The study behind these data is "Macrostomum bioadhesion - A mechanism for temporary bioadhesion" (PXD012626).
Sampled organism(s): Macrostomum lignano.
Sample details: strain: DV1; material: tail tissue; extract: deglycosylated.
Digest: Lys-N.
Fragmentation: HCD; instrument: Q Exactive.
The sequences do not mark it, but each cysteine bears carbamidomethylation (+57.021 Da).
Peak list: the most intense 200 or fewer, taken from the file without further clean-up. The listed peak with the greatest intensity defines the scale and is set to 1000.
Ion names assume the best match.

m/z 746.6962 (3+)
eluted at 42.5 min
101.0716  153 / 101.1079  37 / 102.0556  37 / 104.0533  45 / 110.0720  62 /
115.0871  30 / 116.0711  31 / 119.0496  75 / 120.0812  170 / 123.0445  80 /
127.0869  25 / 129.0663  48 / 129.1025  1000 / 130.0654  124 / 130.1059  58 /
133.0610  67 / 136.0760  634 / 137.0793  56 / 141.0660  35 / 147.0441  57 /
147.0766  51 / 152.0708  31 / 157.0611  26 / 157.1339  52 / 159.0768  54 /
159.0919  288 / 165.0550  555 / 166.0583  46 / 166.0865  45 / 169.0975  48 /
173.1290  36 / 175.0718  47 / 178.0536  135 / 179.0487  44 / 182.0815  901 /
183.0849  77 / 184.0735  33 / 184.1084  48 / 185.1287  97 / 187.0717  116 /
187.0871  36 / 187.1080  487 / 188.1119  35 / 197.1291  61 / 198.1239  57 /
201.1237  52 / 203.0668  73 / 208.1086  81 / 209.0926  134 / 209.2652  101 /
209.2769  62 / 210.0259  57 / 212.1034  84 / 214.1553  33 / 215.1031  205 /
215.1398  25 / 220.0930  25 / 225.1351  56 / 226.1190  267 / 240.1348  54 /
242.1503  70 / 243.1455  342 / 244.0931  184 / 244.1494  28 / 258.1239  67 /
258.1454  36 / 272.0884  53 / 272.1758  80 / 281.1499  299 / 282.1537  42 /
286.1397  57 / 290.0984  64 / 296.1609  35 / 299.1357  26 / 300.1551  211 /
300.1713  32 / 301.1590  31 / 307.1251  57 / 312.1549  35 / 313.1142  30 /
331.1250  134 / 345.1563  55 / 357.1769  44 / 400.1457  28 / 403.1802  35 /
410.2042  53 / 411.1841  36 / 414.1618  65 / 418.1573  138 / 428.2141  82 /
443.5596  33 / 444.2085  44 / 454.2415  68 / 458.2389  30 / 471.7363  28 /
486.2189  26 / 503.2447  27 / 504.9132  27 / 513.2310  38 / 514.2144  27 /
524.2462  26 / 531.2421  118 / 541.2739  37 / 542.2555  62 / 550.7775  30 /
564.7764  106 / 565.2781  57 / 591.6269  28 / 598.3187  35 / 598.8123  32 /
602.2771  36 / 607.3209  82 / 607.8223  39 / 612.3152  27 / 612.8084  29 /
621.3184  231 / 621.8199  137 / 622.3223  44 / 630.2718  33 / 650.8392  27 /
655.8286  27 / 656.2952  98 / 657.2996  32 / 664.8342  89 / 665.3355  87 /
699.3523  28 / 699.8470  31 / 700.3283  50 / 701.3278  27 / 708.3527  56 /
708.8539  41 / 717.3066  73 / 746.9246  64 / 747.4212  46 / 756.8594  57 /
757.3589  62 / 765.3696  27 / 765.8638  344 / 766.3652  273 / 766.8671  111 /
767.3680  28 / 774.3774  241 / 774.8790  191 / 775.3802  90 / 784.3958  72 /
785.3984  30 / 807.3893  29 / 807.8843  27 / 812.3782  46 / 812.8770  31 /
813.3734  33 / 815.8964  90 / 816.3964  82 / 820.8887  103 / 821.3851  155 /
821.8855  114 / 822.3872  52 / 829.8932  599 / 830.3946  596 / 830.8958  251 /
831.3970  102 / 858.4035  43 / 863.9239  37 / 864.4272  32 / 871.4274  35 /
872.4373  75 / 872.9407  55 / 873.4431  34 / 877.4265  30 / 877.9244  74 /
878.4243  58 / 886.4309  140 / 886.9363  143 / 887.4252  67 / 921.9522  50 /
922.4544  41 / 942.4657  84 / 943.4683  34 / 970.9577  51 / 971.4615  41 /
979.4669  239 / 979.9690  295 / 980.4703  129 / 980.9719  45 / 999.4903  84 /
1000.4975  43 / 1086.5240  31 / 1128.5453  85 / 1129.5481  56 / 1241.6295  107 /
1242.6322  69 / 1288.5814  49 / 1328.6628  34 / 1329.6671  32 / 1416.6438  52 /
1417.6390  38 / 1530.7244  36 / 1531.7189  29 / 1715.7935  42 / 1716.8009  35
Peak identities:
182.0815 y1 +Y
281.1499 y2 +V
708.3527 y6
243.1455 b2 +KN
454.2415 b4 +PN
541.2739 b5 +S
656.2952 b6 +D
784.3958 b7 +K
871.4274 b8 +S
942.4657 b9 +A
471.7363 b9++
1128.5453 b10 +W
564.7764 b10++
1241.6295 b11 +L
621.3184 b11++
1328.6628 b12 +S
664.8342 b12++
1530.7244 b14 +SD
765.8638 b14++
829.8932 b15++ +Q
886.4309 b16++ +L
921.9522 b17++ +A
979.4669 b18++ +D
225.1351 b2-H2O
226.1190 b2-NH3
524.2462 b5-NH3
612.3152 b11-H2O++
612.8084 b11-NH3++
655.8286 b12-H2O++
756.8594 b14-H2O++
820.8887 b15-H2O++
821.3851 b15-NH3++
877.4265 b16-H2O++
877.9244 b16-NH3++
970.9577 b18-NH3++
101.1079 a1
141.0660 int SA-H2O
147.0766 int SS-CO
157.0611 int SS-H2O
157.1339 int LA-CO
159.0768 int SA
173.1290 int LS-CO
175.0718 int SS
184.1084 int NP-CO
185.1287 int LA
187.0717 int AD
187.1080 int DV-CO
201.1237 int LS
203.0668 int SD
212.1034 int NP
214.1553 int QL-CO
215.1031 int DV
242.1503 int QL
244.0931 int DQ
258.1239 int AW
272.0884 int SSD-H2O
272.1758 int WL-CO
286.1397 int ADV
290.0984 int SSD
299.1357 int PNS
300.1551 int LAD
300.1713 int WL
313.1142 int SDQ-H2O
331.1250 int SDQ
345.1563 int SAW
357.1769 int DQL
403.1802 int LSSD
414.1618 int PNSD
418.1573 int SSDQ
428.2141 int DQLA
444.2085 int SDQL
458.2389 int SAWL
542.2555 int PNSDK
101.0716 imm Q
136.0760 imm Y
159.0919 imm W
137.0793 imm Y isotope
183.0849 y1 isotope
188.1119 int DV-CO isotope
244.1494 b2 isotope
282.1537 y2 isotope
301.1590 int LAD isotope
565.2781 b10++ isotope
621.8199 b11++ isotope
622.3223 b11++ 2nd isotope
657.2996 b6 isotope
665.3355 b12++ isotope
757.3589 b14-H2O++ isotope
766.3652 b14++ isotope
766.8671 b14++ 2nd isotope
767.3680 b14++ 3rd isotope
785.3984 b7 isotope
821.8855 b15-NH3++ isotope
822.3872 b15-NH3++ 2nd isotope
830.3946 b15++ isotope
830.8958 b15++ 2nd isotope
831.3970 b15++ 3rd isotope
878.4243 b16-NH3++ isotope
886.9363 b16++ isotope
922.4544 b17++ isotope
943.4683 b9 isotope
971.4615 b18-NH3++ isotope
979.9690 b18++ isotope
980.4703 b18++ 2nd isotope
980.9719 b18++ 3rd isotope
1129.5481 b10 isotope
1242.6322 b11 isotope
1329.6671 b12 isotope
1531.7189 b14 isotope
Peptide call: KNPNSDKSAWLSSDQLADVY, probability 0.99
Mods: none | Elemental formula: C97H148N26O35 | Monoisotopic mass: 2237.0600 Da | Explained intensity: 66% | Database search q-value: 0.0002 | Observed mass: 2237.067 Da | Residues whose order the peaks leave open: K1-N2, P3-N4, S13-D14